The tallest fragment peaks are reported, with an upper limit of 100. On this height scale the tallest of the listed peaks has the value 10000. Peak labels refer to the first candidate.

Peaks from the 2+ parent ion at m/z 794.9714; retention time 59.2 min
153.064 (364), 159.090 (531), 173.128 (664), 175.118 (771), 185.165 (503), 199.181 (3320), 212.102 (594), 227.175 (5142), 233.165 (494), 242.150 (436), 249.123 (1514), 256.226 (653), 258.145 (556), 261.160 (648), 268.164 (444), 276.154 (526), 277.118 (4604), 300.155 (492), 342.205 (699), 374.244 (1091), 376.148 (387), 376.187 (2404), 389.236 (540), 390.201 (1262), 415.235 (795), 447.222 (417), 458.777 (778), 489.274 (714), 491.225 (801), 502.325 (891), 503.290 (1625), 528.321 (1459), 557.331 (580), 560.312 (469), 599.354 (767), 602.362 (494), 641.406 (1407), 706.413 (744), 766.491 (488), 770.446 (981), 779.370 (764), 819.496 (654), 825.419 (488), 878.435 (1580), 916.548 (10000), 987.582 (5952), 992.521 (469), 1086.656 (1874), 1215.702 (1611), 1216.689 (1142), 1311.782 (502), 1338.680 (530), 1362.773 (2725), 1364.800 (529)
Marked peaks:
y2 +EK 276.154
y3 +I 389.236
y4 +L 502.325
y6 +GF 706.413
y7 +L 819.496
y8 +P 916.548
y8^2 458.777
y9 +A 987.582
y10 +V 1086.656
y11 +E 1215.702
y12 +F 1362.773
b2 +LL 227.175
b3 +F 374.244
b4 +E 503.290
b5 +V 602.362
b7 +AP 770.446
y2-H2O 258.145
y11-H2O^2 599.354
a2 199.181
int. LF-CO 233.165
int. FE-CO 249.123
int. LF 261.160
int. VAP 268.164
int. FE 277.118
int. EVA 300.155
int. FEV 376.187
int. LFE 390.201
int. PLGF 415.235
int. FEVA 447.222
int. LFEV 489.274
int. PLGFL 528.321
int. PLGFLI 641.406
Possible sequences: {"LLFEVAPLGFLIEK": "very strong"}
Modifications: none
Chemical formula: C79H125N15O19
Calculated monoisotopic mass: 1587.9276 Da
Intensity explained: 80%
Neutral mass: 1587.928 Da

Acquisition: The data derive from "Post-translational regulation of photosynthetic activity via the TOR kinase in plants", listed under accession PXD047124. The sample derives from Nicotiana benthamiana. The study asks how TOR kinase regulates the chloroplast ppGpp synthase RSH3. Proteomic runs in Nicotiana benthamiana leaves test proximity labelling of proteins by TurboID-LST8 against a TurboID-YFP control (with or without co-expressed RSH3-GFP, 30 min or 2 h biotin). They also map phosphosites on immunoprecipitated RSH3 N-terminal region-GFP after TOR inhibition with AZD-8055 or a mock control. Enzymatic digestion was performed using trypsin. Mass spectrometer: Q Exactive. Fragmentation method: HCD.